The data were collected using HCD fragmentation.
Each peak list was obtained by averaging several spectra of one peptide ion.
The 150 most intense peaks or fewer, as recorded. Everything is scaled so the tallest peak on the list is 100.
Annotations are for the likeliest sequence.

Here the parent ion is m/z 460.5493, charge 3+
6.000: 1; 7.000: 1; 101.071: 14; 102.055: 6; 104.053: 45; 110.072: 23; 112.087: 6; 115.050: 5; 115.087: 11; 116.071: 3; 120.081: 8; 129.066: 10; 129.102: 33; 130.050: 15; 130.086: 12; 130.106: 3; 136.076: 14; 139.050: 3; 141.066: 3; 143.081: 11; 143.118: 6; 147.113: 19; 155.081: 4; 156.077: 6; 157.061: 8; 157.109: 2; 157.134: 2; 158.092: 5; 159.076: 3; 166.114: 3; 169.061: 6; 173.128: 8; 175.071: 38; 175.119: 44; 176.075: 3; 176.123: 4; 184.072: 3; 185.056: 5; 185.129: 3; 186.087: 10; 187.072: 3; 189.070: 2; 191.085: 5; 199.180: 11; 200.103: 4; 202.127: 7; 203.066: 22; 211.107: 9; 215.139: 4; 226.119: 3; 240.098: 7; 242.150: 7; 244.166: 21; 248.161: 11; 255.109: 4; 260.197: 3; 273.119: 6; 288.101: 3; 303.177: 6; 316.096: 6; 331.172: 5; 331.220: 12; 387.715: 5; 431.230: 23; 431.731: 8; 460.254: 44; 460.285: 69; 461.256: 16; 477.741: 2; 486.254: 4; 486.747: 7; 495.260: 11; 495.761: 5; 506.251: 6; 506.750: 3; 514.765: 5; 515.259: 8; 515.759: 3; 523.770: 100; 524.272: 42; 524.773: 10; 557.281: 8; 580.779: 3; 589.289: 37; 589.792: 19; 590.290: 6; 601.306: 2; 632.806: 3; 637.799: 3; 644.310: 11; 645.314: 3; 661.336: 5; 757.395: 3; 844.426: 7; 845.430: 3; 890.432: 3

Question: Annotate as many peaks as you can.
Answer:
- y1, 175.12
- y2, 331.22
- y2(2+), 166.11
- y6, 661.34
- y6(2+), 331.17
- y7(2+), 387.72
- y8(2+), 431.23
- y9(2+), 495.26
- y10(2+), 523.77
- y11(2+), 589.29
- y12(2+), 632.81
- b2, 203.07
- y1-18, 157.11
- y1-17, 158.09
- y5-17, 557.28
- y6-17, 644.31
- y7-17, 757.40
- y8-17, 844.43
- y9-18(2+), 486.25
- y9-17(2+), 486.75
- y10-18(2+), 514.77
- y10-17(2+), 515.26
- y11-17(2+), 580.78
- b2-18, 185.06
- b3-18, 316.10
- a2, 175.07
- internal-GG, 115.05
- internal-GE-28, 159.08
- internal-GE-18, 169.06
- internal-GQ, 186.09
- internal-GE, 187.07
- internal-MG, 189.07
- internal-GQS-18, 255.11
- internal-GQS, 273.12
- immonium Q, 101.07
- immonium E, 102.06
- immonium M, 104.05
- immonium R-17, 112.09
- a2 isotope, 176.08
- y1 isotope, 176.12
- y8(2+) isotope, 431.73
- y9(2+) isotope, 495.76
- y10-17(2+) isotope, 515.76
- y10(2+) isotope, 524.27
- y10(2+) 2nd isotope, 524.77
- y11(2+) isotope, 589.79
- y11(2+) 2nd isotope, 590.29
- y6-17 isotope, 645.31
- y8-17 isotope, 845.43

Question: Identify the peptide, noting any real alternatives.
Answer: DSMGQSLSGGERR, probability 99%

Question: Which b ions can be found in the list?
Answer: b2.

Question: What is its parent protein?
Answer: Lipopolysaccharide export system ATP-binding protein LptB (lptB, P0A9V1), residues 132 to 144.